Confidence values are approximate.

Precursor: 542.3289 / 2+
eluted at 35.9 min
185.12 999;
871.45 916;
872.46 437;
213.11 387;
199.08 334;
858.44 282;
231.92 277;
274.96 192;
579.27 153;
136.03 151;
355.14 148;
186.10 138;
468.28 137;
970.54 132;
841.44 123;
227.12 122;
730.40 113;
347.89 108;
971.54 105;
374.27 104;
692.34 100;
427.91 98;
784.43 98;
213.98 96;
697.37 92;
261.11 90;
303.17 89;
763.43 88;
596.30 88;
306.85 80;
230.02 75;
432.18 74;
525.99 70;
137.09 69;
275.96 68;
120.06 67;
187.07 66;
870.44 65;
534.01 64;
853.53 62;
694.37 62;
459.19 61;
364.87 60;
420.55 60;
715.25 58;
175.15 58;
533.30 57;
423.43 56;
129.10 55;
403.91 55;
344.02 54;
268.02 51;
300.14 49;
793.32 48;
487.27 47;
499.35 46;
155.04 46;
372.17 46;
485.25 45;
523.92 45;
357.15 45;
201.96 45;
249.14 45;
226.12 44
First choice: IVSSTGALSLK(+8), 99%
PTMs: a heavy SILAC label on K11 | Molecular formula: C41[13C]6H86N10[15N]2O16 | Calculated mass: 1082.6427 Da | From protein: Dihydrolipoyl dehydrogenase, mitochondrial (LPD1, P09624) | Residues: 191-201 | Neutral mass: 1082.643 Da
Peak annotations: 155.04 [y1 +K(+8)], 268.02 [y2 +L], 355.14 [y3 +S], 468.28 [y4 +L], 596.30 [y6 +GA], 697.37 [y7 +T], 784.43 [y8 +S], 871.45 [y9 +S], 970.54 [y10 +V], 213.11 [b2 +IV], 300.14 [b3 +S], 261.11 [y5-H2O++], 579.27 [y6-NH3], 853.53 [y9-H2O], 185.12 [a2], 533.30 [p-H2O++], 872.46 [y9 isotope]

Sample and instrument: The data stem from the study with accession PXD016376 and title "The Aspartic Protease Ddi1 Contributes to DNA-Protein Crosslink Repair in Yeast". Sample origin: Saccharomyces cerevisiae. Sample conditions: material: chromatin fraction. Protease: trypsin. Note that the data were acquired on Orbitrap Fusion with HCD fragmentation. MS2 resolution: low (0.5 m/z tolerance).